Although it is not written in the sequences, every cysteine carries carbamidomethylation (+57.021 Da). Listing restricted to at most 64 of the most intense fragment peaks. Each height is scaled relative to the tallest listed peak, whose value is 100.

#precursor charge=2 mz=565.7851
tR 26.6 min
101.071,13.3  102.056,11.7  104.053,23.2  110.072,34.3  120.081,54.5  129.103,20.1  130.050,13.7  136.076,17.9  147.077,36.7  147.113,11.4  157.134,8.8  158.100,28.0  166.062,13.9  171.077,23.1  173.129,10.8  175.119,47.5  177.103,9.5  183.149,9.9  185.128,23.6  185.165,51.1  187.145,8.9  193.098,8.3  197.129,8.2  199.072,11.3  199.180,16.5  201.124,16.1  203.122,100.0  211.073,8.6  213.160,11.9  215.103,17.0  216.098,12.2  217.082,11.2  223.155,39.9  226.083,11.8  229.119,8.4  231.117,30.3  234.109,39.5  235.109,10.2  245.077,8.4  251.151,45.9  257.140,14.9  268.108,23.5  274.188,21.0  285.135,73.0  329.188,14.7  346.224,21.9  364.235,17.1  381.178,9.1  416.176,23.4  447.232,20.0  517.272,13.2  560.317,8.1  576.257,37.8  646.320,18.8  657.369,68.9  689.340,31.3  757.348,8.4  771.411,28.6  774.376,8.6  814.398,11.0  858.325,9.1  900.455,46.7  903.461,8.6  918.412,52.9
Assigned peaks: 175.119 y1 +R, 447.232 y4 +SQG, 560.317 y5 +I, 657.369 y6 +P, 329.188 y6++, 771.411 y7 +N, 900.455 y8 +E, 231.117 b2 +MV, 203.122 a2, 101.071 Imm-Q, 102.056 Imm-E, 104.053 Imm-M
Peptide: MVENPISQGR [99%]
PTMs: none
Formula: C46H79N15O16S
Species: Homo sapiens
Observed mass: 1129.556 Da
Residues whose order the peaks leave open: M1-V2, S7-G9

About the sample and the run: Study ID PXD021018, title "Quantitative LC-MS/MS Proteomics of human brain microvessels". Sample origin: Homo sapiens. Sample conditions: material: brain microvessels; extract: tryptic peptides (FASP). The protein sample was treated with trypsin for digestion. For these measurements the instrument was Q Exactive HF and fragmentation was done by HCD.